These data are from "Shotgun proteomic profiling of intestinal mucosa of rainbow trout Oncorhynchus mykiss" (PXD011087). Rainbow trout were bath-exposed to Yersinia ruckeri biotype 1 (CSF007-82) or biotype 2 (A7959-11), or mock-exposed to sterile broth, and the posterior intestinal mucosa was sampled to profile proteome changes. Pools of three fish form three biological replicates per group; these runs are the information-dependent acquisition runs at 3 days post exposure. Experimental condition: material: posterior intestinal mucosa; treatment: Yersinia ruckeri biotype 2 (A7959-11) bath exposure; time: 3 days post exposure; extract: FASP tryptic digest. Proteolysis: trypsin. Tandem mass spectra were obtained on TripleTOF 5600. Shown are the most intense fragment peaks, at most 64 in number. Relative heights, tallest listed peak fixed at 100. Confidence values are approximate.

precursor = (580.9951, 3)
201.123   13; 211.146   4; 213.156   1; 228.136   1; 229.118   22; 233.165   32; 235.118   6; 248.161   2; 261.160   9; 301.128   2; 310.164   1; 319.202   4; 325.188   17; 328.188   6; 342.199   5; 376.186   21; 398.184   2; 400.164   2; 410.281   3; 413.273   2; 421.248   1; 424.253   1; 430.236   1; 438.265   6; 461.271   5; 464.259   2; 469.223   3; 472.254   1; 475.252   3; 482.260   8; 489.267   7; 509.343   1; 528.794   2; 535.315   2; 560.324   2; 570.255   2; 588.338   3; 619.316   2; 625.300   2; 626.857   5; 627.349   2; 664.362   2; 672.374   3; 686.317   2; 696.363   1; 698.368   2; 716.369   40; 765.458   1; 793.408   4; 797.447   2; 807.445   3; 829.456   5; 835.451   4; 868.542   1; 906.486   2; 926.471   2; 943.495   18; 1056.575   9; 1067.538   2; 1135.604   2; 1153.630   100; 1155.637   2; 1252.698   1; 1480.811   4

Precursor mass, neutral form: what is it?
M = (m/z − 1.00728) × 3 = 1739.963 Da.

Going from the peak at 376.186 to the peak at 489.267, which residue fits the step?
The match is leucine or isoleucine (L/I): gap 113.081, residue mass 113.084.

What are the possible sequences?
  FLDLVPLNLPHYATK (confidence 0.99)

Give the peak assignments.
248.161 y(2)+ | 319.202 y(3)+ | 482.260 y(4)+ | 619.316 y(5)+ | 310.164 y(5)++ | 716.369 y(6)+ | 829.456 y(7)+ | 943.495 y(8)+ | 472.254 y(8)++ | 1056.575 y(9)+ | 528.794 y(9)++ | 1153.630 y(10)+ | 1252.698 y(11)+ | 626.857 y(11)++ | 1480.811 y(13)+ | 797.447 y(14)++ | 261.160 b(2)+ | 376.186 b(3)+ | 489.267 b(4)+ | 588.338 b(5)+ | 698.368 y(6)-H2O+ | 926.471 y(8)-NH3+ | 1135.604 y(10)-H2O+ | 233.165 a(2)+ | 201.123 int LD-CO | 211.146 int PL | 228.136 int LN | 229.118 int LD | 235.118 int PH | 301.128 int HY | 325.188 int PLN | 328.188 int DLV | 342.199 int LDL | 398.184 int PHY | 424.253 int VPLN